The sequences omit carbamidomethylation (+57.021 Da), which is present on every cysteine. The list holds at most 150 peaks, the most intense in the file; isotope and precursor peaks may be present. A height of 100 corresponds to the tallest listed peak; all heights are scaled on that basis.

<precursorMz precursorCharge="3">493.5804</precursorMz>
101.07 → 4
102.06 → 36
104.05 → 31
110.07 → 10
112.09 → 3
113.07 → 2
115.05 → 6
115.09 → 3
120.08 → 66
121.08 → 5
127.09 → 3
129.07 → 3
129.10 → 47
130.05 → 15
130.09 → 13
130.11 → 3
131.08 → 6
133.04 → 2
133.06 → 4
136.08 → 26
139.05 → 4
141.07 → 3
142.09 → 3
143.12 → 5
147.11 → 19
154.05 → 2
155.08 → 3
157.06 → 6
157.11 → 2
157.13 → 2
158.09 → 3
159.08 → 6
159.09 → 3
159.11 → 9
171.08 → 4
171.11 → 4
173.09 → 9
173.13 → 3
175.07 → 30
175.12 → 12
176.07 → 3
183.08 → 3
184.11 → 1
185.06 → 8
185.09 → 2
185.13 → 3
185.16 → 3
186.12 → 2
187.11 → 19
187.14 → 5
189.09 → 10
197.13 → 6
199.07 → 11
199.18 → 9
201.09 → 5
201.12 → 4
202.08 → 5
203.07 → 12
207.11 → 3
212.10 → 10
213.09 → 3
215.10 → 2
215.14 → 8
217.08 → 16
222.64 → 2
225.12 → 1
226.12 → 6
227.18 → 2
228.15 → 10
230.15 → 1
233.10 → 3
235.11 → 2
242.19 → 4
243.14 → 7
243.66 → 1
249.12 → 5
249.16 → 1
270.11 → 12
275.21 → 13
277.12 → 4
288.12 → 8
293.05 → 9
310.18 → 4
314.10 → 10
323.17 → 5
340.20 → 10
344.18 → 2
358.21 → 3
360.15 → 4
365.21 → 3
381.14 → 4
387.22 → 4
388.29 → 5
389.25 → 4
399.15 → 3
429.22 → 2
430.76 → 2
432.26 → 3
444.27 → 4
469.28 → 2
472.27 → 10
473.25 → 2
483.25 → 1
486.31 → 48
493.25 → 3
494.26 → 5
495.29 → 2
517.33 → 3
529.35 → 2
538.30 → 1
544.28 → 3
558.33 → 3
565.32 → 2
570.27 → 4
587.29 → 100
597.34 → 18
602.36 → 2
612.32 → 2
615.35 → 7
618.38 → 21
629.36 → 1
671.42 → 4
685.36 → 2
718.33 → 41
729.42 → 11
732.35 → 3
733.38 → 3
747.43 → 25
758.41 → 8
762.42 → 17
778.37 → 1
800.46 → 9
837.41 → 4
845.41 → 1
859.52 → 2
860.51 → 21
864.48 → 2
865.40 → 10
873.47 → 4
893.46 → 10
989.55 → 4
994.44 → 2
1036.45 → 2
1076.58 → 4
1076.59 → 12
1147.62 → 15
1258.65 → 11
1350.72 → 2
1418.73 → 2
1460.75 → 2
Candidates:
#1 DSEASEIQ(deam)TELKK, 99%
Share of listed intensity explained: 29% | Cleavages seen: 11 of 12 | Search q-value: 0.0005 | Protein: Variant surface glycoprotein MITAT 1.2 (P26332) | Residues: 313-325 | Species: Trypanosoma brucei
Ions assigned:
ion	m/z
immonium E	102.06
y1-H2O	129.10
y1-NH3	130.09
y1-H2O isotope	130.11
y1	147.11
a2	175.07
a2 isotope	176.07
b2-H2O	185.06
b2	203.07
internal-SEA-H2O	270.11
y2	275.21
internal-SEA	288.12
b3-H2O	314.10
internal-IQ(deam)T	344.18
y6-H2O++	365.21
y3	388.29
y7++	430.76
y8++	495.29
y4	517.33
y10-H2O++	565.32
y5	618.38
y6-H2O	729.42
y6	747.43
y7	860.51
y8	989.55
y9	1076.59
y10	1147.62
y11-H2O	1258.65

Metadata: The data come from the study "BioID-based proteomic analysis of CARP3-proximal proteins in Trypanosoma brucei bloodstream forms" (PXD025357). Taxon: Trypanosoma brucei. The sample: material: cells; time: bloodstream form. Digested with trypsin. Tandem mass spectra were obtained on Q Exactive. These are deconvoluted peaks, so an ion of higher charge, the precursor included, can appear at its 1+ m/z.